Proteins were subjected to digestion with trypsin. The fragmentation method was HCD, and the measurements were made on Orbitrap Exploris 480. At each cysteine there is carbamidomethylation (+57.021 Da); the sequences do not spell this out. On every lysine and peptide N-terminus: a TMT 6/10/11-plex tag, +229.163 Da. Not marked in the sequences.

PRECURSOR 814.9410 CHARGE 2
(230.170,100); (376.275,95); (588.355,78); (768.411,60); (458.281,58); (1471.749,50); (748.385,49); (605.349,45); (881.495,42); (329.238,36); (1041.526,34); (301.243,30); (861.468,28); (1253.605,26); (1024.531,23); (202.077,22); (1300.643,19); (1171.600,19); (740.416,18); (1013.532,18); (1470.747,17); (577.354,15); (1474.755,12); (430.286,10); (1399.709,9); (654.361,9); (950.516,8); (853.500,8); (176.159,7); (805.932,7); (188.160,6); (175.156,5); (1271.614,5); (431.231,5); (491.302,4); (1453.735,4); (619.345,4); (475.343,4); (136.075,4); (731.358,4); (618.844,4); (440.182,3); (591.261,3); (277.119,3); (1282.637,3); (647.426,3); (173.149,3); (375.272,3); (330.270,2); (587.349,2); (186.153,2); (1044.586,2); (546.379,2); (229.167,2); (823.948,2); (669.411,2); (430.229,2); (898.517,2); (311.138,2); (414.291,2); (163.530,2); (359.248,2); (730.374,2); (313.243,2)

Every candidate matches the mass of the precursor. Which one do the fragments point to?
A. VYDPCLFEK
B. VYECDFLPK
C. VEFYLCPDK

C. Matched b and y ions per candidate: 4 for A, 4 for B and 15 for C.

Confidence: 99%
Assigned peaks:
tag ion	230.170
y1	376.275
y3	588.355
b4	768.411
b2	458.281
y4	748.385
b3	605.349
b5	881.495
b1	329.238
b6	1041.526
a1	301.243
y5	861.468
b8	1253.605
y6	1024.531
y8	1300.643
y7	1171.600
a4	740.416
a6	1013.532
a3	577.354
a2	430.286
a5	853.500
p-H2O 2+	805.932
y2	491.302
Imm-Y	136.075
y4-NH3	731.358
internal EFY	440.182
internal EF	277.119
y8-H2O	1282.637
internal FY	311.138
y1-NH3	359.248
y4-H2O	730.374